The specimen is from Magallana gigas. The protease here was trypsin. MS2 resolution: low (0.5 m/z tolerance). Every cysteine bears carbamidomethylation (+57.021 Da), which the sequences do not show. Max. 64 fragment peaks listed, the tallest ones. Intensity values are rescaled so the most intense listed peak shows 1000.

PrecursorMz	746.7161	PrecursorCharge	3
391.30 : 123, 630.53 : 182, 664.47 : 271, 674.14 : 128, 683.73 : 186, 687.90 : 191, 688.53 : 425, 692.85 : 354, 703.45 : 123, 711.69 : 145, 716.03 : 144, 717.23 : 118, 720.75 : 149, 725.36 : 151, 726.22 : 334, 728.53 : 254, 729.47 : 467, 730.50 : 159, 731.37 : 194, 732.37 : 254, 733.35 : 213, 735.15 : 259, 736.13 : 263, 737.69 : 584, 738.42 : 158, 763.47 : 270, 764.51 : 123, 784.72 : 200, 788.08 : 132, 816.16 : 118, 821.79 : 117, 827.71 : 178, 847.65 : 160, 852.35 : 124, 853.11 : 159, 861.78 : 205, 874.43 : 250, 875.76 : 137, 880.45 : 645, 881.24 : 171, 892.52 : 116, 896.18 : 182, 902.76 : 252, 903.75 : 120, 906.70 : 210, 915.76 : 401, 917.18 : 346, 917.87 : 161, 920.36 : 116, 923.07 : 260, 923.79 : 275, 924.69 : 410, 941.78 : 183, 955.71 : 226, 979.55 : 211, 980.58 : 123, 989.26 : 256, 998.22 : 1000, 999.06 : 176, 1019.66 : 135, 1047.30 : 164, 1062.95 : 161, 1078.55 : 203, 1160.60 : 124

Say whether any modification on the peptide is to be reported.
None.

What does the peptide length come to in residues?
Residues: 21.

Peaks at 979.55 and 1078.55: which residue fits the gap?
For a gap of 99.00, the match is valine (V), with residue mass 99.07.

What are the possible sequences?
{"SLQTDGFLNAIVSEVESGFPK": "high"}

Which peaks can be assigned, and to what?
391.30 is y3+, 630.53 is b12++, 664.47 is y6+, 674.14 is b13++, 729.47 is b14-H2O++, 731.37 is b7-H2O+, 732.37 is b7-NH3+, 738.42 is b14++, 763.47 is y7+, 764.51 is y7+ iso1, 788.08 is b15++, 847.65 is y16++, 892.52 is y8+, 896.18 is b17++ or y17-H2O++, 915.76 is b18-H2O++, 924.69 is b18++, 955.71 is y18++, 979.55 is y9+, 980.58 is y9+ iso1, 998.22 is b19++, 1019.66 is y19++, 1078.55 is y10+, 1160.60 is b11+

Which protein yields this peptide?
GMP synthase (glutamine-hydrolyzing) (CGI_10025128, K1R7T0), residues 757 to 777; number of other genes with the same peptide: 2.

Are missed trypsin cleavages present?
Zero.

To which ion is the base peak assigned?
That peak, m/z 998.22, is b19++: the first 19 residues (SLQTDGFLNAIVSEVESGF), charge 2+.

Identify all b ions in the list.
b11, b12, b13, b14, b15, b18 and b19.